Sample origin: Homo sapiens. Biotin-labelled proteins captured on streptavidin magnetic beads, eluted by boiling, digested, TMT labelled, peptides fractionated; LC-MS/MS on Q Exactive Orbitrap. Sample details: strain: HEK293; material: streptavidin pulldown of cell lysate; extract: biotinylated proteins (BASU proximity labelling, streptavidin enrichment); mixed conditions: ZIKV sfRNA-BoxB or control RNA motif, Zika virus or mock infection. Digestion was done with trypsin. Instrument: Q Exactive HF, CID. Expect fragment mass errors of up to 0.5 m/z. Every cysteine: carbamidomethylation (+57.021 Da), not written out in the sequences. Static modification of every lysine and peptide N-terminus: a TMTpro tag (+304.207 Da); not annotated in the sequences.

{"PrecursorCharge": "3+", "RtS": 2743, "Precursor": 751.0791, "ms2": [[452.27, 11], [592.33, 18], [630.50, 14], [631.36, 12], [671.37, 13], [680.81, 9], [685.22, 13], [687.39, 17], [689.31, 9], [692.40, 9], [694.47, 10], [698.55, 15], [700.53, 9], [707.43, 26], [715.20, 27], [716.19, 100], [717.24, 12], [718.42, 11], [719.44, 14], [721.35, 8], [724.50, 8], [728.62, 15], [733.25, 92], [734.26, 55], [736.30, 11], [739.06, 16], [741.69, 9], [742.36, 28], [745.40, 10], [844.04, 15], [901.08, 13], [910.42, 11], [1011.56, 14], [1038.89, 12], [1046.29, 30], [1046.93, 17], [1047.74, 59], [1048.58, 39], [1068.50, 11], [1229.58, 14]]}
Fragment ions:
b5++	592.33
b7++	671.37
y3	694.47
y10++	707.43
b8++	715.20
precursor-H2O+++	745.40
b10++	844.04
b11++	901.08
y5	910.42
y6	1011.56
y7	1068.50
Interpretation: KTSEEGTSEENK (very strong)
Elemental formula: C76[13C]21H162N18[15N]6O35
Calculated mass: 2250.2161 Da
Precursor error: -0.3 ppm
Share of listed intensity explained: 20%
Bond coverage: 8 of 11
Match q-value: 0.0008
Species: Homo sapiens